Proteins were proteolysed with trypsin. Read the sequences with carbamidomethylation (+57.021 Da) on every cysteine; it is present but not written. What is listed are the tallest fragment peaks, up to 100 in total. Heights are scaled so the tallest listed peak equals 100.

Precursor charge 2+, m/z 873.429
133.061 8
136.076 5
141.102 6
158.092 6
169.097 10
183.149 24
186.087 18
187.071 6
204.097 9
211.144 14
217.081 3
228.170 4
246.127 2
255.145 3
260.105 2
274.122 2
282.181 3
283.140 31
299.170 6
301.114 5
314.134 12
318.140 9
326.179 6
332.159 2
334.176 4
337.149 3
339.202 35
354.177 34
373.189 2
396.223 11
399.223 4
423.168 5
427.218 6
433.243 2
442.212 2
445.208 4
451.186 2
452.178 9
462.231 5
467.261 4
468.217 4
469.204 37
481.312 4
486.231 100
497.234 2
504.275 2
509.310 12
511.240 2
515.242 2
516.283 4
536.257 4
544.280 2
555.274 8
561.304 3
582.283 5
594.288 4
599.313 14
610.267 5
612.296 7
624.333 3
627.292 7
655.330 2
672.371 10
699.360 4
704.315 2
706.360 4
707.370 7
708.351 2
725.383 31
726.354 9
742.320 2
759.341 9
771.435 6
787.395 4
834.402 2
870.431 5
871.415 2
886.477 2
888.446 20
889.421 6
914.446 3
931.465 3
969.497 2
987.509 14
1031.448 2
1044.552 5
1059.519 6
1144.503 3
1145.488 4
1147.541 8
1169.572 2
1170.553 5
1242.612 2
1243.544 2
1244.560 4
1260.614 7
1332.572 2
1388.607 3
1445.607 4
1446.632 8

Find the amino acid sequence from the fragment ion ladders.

Given a precursor m/z of 873.429 and a charge of 2+, the neutral mass equals 1744.843 Da.

y series | from C-terminus | start H2O + H+ (19.018):
y1 133.061: +114.043 = N
y2 204.097: +71.036 = A
y3 318.140: +114.043 = N
y5 486.231: +168.091 = a gap, perhaps A + P
y6 599.313: +113.082 = L/I
y7 759.341: +160.028 = C(+57.02)
Delta mass, final y ion to intact peptide (MH+): 986.51 = a gap, not read here

b ions read from the N-terminal end; the starting point is a proton (1.007):
b2 217.081: +216.074 = a gap, perhaps D + T, or E + S
b3 314.134: +97.053 = P
b4 427.218: +113.084 = L/I
b5 555.274: +128.056 = Q
b6 612.296: +57.022 = G
b7 725.383: +113.087 = L/I
b8 888.446: +163.063 = Y
b9 987.509: +99.063 = V
b10 1147.541: +160.032 = C(+57.02)
b11 1260.614: +113.073 = L/I

Putting the steps together: <gap 216.074>PLQGLYVCL<gap 168.091>NAN. This is not a full sequence. L is written for L/I.

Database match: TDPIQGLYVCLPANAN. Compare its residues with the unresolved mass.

TD accounts for the 216.074 gap (calc. 216.075).
PA accounts for the 168.091 gap (calc. 168.090).
The peptide's calculated mass is 1744.845 Da.

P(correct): 0.99
Explained peaks:
y1 133.061
immonium Y 136.076
int. PA-CO 141.102
int. PA 169.097
int. PI-CO 183.149
y2-H2O 186.087
y2-NH3 187.071
y2 204.097
int. PI 211.144
b2 217.081
int. CL-CO 246.127
int. VC 260.105
int. CL 274.122
int. LPA 282.181
int. PAN 283.140
int. IQG 299.170
y3-NH3 301.114
b3 314.134
y3 318.140
int. GLY 334.176
int. PIQ 339.202
int. PANA 354.177
int. VCL 373.189
int. PIQG 396.223
a4 399.223
int. YVC 423.168
b4 427.218
int. GLYV 433.243
int. CLPA 442.212
int. QGLY 462.231
y5-NH3 469.204
y5 486.231
int. PIQGL 509.310
b5 555.274
y6-NH3 582.283
b6-H2O 594.288
y6 599.313
b6 612.296
int. PIQGLY 672.371
b7-H2O 707.370
b7-NH3 708.351
b7 725.383
y7-NH3 742.320
y7 759.341
b8-H2O 870.431
b8-NH3 871.415
b8 888.446
b9-H2O 969.497
b9 987.509
b10 1147.541
b11-H2O 1242.612
b11 1260.614